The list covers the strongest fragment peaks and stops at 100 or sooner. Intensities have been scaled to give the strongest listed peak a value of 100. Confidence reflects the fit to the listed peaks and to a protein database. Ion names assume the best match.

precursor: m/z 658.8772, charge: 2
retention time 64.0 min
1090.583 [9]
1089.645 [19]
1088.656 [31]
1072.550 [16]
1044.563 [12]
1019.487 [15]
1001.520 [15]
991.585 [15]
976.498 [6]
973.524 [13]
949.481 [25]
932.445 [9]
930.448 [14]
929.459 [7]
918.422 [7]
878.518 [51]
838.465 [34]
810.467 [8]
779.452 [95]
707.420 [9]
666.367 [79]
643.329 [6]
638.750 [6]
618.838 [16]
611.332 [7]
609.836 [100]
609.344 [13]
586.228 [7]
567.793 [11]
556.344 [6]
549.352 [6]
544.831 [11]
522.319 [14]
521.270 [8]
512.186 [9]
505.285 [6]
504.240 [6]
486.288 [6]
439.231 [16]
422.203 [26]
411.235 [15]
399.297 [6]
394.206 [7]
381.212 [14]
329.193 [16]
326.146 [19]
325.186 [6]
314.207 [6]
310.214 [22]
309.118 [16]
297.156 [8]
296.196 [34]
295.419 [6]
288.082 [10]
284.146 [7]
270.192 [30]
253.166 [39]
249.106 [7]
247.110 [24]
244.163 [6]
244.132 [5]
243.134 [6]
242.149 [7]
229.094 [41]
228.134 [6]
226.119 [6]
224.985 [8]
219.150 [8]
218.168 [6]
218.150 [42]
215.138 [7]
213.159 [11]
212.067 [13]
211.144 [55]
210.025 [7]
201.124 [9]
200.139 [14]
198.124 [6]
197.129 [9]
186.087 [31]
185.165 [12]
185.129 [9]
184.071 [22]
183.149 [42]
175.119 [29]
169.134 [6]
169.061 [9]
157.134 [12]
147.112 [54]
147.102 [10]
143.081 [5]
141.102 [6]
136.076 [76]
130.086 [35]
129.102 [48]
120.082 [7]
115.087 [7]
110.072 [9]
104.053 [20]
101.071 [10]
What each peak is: 175.12 y1, 522.32 y4, 609.34 y5, 666.37 y6, 779.45 y7, 878.52 y8, 1088.66 y10, 544.83 y10^2, 229.09 b2, 326.15 b3, 439.23 b4, 270.19 y2-H2O, 505.29 y4-NH3, 212.07 b2-NH3, 309.12 b3-NH3, 422.20 b4-NH3, 521.27 b5-NH3, 411.24 a4, 310.21 internal-PLV, 325.19 internal-NPL, 110.07 immonium H
Possible peptides:
#1 NNPLVLGSPHIR [0.99]
Molecular formula: C58H97N19O16
Monoisotopic mass: 1315.7361 Da
Mass error: +2.9 ppm
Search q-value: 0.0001
Observed mass: 1315.740 Da
Residues whose order the peaks leave open: P9-I11

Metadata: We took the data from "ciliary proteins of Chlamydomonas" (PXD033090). The biological material was derived from Chlamydomonas reinhardtii. Experimental condition: strain: 21gr (CC-1690, mt+); genotype: wild type; material: cilia. Digestion of the proteins employed trypsin. The measurements used Q Exactive HF as the mass spectrometer and HCD for fragmentation.